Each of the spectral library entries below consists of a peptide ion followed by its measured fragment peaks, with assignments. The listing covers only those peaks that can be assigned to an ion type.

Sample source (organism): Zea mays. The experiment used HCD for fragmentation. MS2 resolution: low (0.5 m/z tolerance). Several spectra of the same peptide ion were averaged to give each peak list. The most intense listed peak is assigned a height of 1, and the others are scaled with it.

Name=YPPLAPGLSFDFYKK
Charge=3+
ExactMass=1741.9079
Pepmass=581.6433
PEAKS
129.34 | 0.511 [y1-H2O]
135.97 | 1.000 [imm. Y]
147.17 | 0.193 [y1]
233.14 | 0.385 [a2]
261.15 | 0.252 [b2]
467.92 | 0.155 [y7 2+]
585.50 | 0.228 [y4]
601.45 | 0.463 [y10 2+]
637.04 | 0.414 [y11 2+]
700.56 | 0.241 [y5]
741.82 | 0.214 [y13 2+]
809.61 | 0.191 [b8]
847.59 | 0.199 [y6]
934.59 | 0.356 [y7]
935.54 | 0.149 [y7 M+1]
1104.66 | 0.151 [y9]
1201.71 | 0.682 [y10]
1202.75 | 0.456 [y10 M+1]
1272.81 | 0.187 [y11]
END
Certainty: very strong, 99%

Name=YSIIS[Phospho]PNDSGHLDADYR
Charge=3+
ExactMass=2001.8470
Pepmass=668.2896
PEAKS
251.11 | 0.179 [b2]
338.18 | 1.000 [y2]
346.19 | 0.171 [b3-H2O]
524.33 | 0.132 [y4]
639.29 | 0.130 [y5]
715.07 | 0.193 [y13-H3PO4 2+]
752.41 | 0.169 [y6]
771.55 | 0.263 [y14-H3PO4 2+]
889.46 | 0.122 [y7]
890.50 | 0.056 [y7 M+1]
946.50 | 0.078 [y8]
947.58 | 0.031 [y8 M+1]
1033.52 | 0.111 [y9]
1148.56 | 0.091 [y10]
1262.54 | 0.061 [y11]
END
Certainty: strong, 95%